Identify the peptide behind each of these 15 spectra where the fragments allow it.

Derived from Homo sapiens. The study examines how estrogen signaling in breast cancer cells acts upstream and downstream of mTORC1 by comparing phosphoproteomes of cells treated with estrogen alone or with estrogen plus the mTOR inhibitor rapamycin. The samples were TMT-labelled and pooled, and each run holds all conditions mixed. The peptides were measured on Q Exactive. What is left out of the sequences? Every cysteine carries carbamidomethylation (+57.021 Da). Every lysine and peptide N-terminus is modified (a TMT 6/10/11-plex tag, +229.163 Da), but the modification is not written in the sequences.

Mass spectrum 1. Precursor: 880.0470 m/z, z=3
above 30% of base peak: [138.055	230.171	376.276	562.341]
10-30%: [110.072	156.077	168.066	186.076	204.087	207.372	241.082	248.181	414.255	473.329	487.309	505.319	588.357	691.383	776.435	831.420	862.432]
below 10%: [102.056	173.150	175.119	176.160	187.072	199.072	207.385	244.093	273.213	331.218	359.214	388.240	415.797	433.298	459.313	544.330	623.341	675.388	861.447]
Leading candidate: TGVTSTS[Phospho]DSEEEGDDQEGEK (prob. 55%); else TGVTSTSDS[Phospho]EEEGDDQEGEK (prob. 35%)
The peaks do not settle the modification site.
Precursor neutral mass: 2637.119 Da
Marked peaks (best match):
| m/z | ion |
|---|---|
| 102.056 | Imm-E |
| 187.072 | internal EG |
| 230.171 | intact tag |
| 244.093 | internal DQ |
| 331.218 | b1 |
| 376.276 | y1 |
| 388.240 | b2 |
| 459.313 | a3 |
| 487.309 | b3 |
| 505.319 | y2 |
| 544.330 | y3-H2O |
| 562.341 | y3 |
| 588.357 | b4 |
| 675.388 | b5 |
| 691.383 | y4 |
| 776.435 | b6 |

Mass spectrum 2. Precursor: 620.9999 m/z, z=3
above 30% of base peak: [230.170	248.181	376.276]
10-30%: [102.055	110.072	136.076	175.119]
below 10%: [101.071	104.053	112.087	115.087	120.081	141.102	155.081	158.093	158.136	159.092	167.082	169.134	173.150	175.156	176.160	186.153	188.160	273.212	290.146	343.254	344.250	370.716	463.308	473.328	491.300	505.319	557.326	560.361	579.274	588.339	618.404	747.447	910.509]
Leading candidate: TSRPS[Phospho]IYELEK (prob. 70%); else TS[Phospho]RPSIYELEK (prob. 15%); else T[Phospho]SRPSIYELEK (prob. 10%)
The peaks do not settle the modification site.
Precursor neutral mass: 1859.978 Da
Marked peaks (best match):
| m/z | ion |
|---|---|
| 102.055 | Imm-E |
| 112.087 | Imm-R-NH3 |
| 136.076 | Imm-Y |
| 230.170 | intact tag |
| 370.716 | b5-H3PO4++ |
| 376.276 | y1 |
| 505.319 | y2 |
| 557.326 | b3-NH3 |
| 588.339 | precursor-H3PO4+++ |
| 618.404 | y3 |
| 747.447 | y4 |
| 910.509 | y5 |

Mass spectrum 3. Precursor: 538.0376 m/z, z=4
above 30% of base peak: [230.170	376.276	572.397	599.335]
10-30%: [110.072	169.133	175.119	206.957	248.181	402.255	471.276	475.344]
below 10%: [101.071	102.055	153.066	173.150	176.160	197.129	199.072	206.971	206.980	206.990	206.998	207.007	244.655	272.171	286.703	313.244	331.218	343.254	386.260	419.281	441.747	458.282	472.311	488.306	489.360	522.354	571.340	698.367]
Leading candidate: TAS[Phospho]QLS[Phospho]ENKPVK (prob. 99%)
Elemental formula: C79[13C]12H158N19[15N]3O32P2; Precursor mass error: +0.5 ppm; Bond coverage: 6 of 11; Precursor neutral mass: 2148.121 Da
Marked peaks:
| m/z | ion |
|---|---|
| 101.071 | Imm-Q |
| 102.055 | Imm-E |
| 230.170 | intact tag |
| 286.703 | y3++ |
| 331.218 | b1 |
| 376.276 | y1 |
| 402.255 | b2 |
| 471.276 | b3-H3PO4 |
| 475.344 | y2 |
| 522.354 | y5++ |
| 572.397 | y3 |
| 599.335 | b4-H3PO4 |

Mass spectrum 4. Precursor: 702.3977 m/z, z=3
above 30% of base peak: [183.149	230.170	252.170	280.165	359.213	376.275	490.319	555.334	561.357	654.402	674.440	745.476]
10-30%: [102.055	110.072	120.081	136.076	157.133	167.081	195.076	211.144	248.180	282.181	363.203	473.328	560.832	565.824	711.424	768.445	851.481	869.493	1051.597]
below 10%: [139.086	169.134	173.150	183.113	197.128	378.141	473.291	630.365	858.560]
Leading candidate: EPVVGGTLS[Phospho]PLALANK isolated at M+1 (prob. 98%)
Elemental formula: C86[13C]8H161N20[15N]2O29P; Bond coverage: 12 of 15; Precursor neutral mass: 2104.171 Da (M+1 peak)
Marked peaks:
| m/z | ion |
|---|---|
| 102.055 | Imm-E |
| 169.134 | internal PV-CO |
| 183.149 | internal PL-CO |
| 197.128 | internal PV |
| 211.144 | internal PL |
| 230.170 | intact tag |
| 282.181 | internal PLA |
| 359.213 | b1 |
| 376.275 | y1 |
| 378.141 | internal LS[Phospho]P |
| 473.291 | y2-NH3 |
| 490.319 | y2 |
| 555.334 | b3 |
| 561.357 | y3 |
| 654.402 | b4 |
| 674.440 | y4 |
| 711.424 | b5 |
| 745.476 | y5 |
| 768.445 | b6 |
| 851.481 | b7-H2O |
| 858.560 | y6 |
| 869.493 | b7 |
| 1051.597 | b9-H3PO4 |

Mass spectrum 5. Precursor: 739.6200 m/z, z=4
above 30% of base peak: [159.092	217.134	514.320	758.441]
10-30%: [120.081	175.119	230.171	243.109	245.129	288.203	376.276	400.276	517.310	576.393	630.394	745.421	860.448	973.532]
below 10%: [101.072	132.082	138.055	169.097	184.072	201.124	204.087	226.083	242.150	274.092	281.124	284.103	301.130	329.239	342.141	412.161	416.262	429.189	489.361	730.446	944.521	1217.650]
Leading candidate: VANPFWNQLS[Phospho]ASNPFLDDITQLR (prob. 55%); else VANPFWNQLSAS[Phospho]NPFLDDITQLR (prob. 45%)
The peaks do not settle the modification site.
Precursor neutral mass: 2954.451 Da
Marked peaks (best match):
| m/z | ion |
|---|---|
| 101.072 | Imm-Q |
| 120.081 | Imm-F |
| 159.092 | Imm-W |
| 175.119 | y1 |
| 217.134 | internal PF-CO |
| 230.171 | intact tag |
| 242.150 | internal QL |
| 243.109 | internal NQ |
| 245.129 | internal PF |
| 288.203 | y2 |
| 301.130 | internal WN |
| 329.239 | b1 |
| 400.276 | b2 |
| 416.262 | y3 |
| 429.189 | internal WNQ |
| 514.320 | b3 |
| 517.310 | y4 |
| 630.394 | y5 |
| 730.446 | a5 |
| 745.421 | y6 |
| 758.441 | b5 |
| 860.448 | y7 |
| 944.521 | b6 |
| 973.532 | y8 |
| 1217.650 | y10 |

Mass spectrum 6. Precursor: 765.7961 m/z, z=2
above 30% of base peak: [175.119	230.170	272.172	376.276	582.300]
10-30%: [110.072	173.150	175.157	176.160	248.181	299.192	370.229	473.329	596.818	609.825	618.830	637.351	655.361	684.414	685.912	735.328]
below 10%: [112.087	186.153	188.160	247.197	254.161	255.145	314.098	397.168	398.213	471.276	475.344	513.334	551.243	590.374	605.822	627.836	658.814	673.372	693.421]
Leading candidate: S[Phospho]ATTT[Phospho]PSGS[Phospho]PR (prob. 65%); else S[Phospho]ATTTPS[Phospho]GS[Phospho]PR (prob. 15%); else S[Phospho]ATT[Phospho]TPSGS[Phospho]PR (prob. 10%); else S[Phospho]AT[Phospho]TTPSGS[Phospho]PR (prob. 10%)
The peaks do not settle the modification site.
Precursor neutral mass: 1529.578 Da
Marked peaks (best match):
| m/z | ion |
|---|---|
| 112.087 | Imm-R-NH3 |
| 175.119 | y1 |
| 230.170 | intact tag |
| 254.161 | y2-H2O |
| 255.145 | y2-NH3 |
| 272.172 | y2 |
| 370.229 | b2-H3PO4 |
| 397.168 | b1 |
| 398.213 | y4-H3PO4 |
| 471.276 | b3-H3PO4 |
| 551.243 | b3-H2O |
| 582.300 | y6-H3PO4 |

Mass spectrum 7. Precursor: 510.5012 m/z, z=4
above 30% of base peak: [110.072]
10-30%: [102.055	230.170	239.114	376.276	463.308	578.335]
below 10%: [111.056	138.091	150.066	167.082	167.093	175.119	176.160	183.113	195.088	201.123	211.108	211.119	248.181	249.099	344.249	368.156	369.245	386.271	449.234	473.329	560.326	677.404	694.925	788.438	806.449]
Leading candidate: RPS[Phospho]TEDTHEVDSK (prob. 60%); else RPST[Phospho]EDTHEVDSK (prob. 30%); else RPSTEDT[Phospho]HEVDSK (prob. 10%)
The peaks do not settle the modification site.
Precursor neutral mass: 2037.976 Da
Marked peaks (best match):
| m/z | ion |
|---|---|
| 102.055 | Imm-E |
| 110.072 | Imm-H |
| 211.119 | internal TH-CO |
| 230.170 | intact tag |
| 239.114 | internal TH |
| 368.156 | internal THE |
| 376.276 | y1 |
| 386.271 | b1 |
| 449.234 | b6-H3PO4++ |
| 463.308 | y2 |
| 560.326 | y3-H2O |
| 578.335 | y3 |
| 677.404 | y4 |
| 788.438 | y5-H2O |
| 806.449 | y5 |

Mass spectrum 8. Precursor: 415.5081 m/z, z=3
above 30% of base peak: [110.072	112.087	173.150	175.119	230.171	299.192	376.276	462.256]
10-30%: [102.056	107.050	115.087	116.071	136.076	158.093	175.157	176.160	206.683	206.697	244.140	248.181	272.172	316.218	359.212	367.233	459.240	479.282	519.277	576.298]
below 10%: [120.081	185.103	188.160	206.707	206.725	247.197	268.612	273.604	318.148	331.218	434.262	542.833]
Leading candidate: none found
Precursor neutral mass: 1243.502 Da

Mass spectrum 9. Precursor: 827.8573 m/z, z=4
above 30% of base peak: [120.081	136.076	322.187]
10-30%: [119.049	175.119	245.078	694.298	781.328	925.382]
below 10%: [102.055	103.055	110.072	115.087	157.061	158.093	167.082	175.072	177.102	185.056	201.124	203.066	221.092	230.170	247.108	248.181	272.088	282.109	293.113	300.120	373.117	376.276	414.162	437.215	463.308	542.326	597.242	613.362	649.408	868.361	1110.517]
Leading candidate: not identified
Precursor neutral mass: 3307.400 Da

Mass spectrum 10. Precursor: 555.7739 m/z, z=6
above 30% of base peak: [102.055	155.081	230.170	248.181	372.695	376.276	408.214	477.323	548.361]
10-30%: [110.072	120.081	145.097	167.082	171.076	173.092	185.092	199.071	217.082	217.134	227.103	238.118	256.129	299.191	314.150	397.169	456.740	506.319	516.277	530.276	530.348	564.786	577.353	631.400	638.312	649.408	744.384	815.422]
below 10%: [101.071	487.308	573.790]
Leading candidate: none found
Precursor neutral mass: 3328.600 Da

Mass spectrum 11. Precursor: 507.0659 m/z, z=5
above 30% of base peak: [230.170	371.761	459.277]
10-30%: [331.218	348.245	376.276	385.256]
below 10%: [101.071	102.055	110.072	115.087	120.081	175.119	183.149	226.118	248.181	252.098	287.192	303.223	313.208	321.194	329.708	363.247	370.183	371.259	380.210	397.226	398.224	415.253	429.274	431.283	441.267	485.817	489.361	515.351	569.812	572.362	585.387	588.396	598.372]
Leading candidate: unknown
Precursor neutral mass: 2530.293 Da

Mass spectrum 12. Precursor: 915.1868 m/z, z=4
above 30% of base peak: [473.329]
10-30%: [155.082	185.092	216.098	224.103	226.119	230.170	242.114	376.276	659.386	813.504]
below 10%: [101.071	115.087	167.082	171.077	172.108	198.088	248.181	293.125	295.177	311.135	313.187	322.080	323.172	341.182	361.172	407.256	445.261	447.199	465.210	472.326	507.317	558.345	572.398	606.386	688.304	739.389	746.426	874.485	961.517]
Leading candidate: unassigned
Precursor neutral mass: 3656.718 Da

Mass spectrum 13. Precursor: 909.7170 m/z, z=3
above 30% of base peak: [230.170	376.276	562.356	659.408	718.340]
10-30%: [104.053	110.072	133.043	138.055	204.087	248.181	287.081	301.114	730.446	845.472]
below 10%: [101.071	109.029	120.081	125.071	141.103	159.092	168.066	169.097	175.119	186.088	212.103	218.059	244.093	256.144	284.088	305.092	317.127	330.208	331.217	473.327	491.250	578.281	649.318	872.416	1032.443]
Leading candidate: unknown
Precursor neutral mass: 2726.129 Da

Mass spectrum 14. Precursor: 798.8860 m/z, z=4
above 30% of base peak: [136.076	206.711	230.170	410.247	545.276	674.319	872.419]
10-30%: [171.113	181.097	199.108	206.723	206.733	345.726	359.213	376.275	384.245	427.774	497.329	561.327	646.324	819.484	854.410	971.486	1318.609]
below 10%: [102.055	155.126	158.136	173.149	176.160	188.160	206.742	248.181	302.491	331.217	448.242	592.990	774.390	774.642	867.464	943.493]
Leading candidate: unassigned
Precursor neutral mass: 3191.515 Da

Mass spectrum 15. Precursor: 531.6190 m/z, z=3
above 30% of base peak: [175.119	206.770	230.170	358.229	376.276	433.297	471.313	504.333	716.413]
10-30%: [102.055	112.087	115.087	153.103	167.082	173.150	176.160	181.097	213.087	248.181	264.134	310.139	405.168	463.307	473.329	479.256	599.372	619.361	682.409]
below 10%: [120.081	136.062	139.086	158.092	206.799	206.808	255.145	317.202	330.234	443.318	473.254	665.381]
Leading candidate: QIQT[Phospho]PPDAGK (prob. 99%)
Elemental formula: C61[13C]8H116N15[15N]2O23P; Precursor mass error: -1.6 ppm; Bond coverage: 8 of 9; Precursor neutral mass: 1591.835 Da
Marked peaks:
| m/z | ion |
|---|---|
| 213.087 | internal PD |
| 230.170 | intact tag |
| 310.139 | internal PPD |
| 330.234 | a1 |
| 358.229 | b1 |
| 376.276 | y1 |
| 433.297 | y2 |
| 443.318 | a2 |
| 471.313 | b2 |
| 504.333 | y3 |
| 599.372 | b3 |
| 619.361 | y4 |
| 682.409 | b4-H3PO4 |
| 716.413 | y5 |